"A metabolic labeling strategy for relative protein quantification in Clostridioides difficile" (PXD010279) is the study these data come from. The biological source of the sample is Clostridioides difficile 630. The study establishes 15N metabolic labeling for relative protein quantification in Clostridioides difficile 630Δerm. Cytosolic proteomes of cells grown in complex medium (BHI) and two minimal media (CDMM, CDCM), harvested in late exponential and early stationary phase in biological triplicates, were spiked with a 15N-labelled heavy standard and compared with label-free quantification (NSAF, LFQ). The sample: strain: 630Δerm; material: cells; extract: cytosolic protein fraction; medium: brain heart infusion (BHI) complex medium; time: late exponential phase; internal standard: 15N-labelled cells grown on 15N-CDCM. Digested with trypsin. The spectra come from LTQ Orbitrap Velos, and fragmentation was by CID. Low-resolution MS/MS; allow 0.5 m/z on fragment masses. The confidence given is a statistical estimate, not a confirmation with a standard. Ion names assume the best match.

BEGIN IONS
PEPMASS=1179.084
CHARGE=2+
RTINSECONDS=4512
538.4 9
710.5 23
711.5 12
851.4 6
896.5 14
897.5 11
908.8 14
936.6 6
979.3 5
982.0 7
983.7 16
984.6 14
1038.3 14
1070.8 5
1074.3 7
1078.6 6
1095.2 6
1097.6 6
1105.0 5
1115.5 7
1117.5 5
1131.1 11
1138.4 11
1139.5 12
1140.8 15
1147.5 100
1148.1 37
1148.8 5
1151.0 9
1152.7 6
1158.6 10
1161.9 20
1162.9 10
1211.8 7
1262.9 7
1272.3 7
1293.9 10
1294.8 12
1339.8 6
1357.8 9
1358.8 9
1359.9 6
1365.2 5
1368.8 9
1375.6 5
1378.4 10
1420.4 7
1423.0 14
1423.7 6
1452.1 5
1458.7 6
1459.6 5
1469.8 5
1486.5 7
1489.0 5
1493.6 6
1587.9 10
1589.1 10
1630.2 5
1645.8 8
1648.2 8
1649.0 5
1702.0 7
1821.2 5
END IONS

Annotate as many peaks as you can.
538.4  y4
710.5  y6 +GD
896.5  y8 +SV
983.7  y9 +S
1357.8  y12 +M[Oxidation]NL
1587.9  y14 +TE
908.8  y16^2+ +DL
1151.0  y20^2+
1147.5  b10
1078.6  y10-H2O
1339.8  y12-H2O
1469.8  y13-NH3
711.5  y6 13C
1589.1  y14 13C

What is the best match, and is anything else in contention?
- GLLEEDLTEM[Oxidation]NLSSVGDIIHR (prob. 0.99)

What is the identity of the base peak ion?
mz=1147.5; ion=b10; description=the first 10 residues (GLLEEDLTEM), charge 1+

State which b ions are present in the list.
b10.

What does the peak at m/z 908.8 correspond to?
The peak at m/z 908.8 is assigned to y16^2+, which represents the last 16 residues (DLTEMNLSSVGDIIHR), charge 2+.

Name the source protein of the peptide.
ATP-dependent 6-phosphofructokinase (pfkA, Q180P4), residues 43 to 63.